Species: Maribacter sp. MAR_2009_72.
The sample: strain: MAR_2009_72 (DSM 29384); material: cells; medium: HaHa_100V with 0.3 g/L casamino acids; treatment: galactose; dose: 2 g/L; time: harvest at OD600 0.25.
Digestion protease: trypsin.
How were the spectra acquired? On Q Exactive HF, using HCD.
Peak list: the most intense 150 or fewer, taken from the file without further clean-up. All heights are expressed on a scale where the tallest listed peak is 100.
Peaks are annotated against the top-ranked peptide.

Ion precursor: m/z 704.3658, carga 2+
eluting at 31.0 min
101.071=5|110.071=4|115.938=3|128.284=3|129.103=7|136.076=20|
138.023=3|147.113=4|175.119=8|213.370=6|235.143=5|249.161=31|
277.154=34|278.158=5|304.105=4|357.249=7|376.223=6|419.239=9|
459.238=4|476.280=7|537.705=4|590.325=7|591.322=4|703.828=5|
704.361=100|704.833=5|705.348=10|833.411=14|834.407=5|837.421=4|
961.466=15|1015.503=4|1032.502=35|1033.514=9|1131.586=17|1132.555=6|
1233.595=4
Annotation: [(175.119, "y1"), (476.280, "y4"), (590.325, "y5"), (833.411, "y7"), (961.466, "y8"), (1032.502, "y9"), (1131.586, "y10"), (277.154, "b2"), (376.223, "b3"), (1233.595, "b11"), (249.161, "a2"), (704.361, "prec(2+)"), (101.071, "immonium Q"), (136.076, "immonium Y"), (278.158, "b2 M+1"), (834.407, "y7 M+1"), (1033.514, "y9 M+1")]
Rank 1: IYVAQQDNSTLR [99%]
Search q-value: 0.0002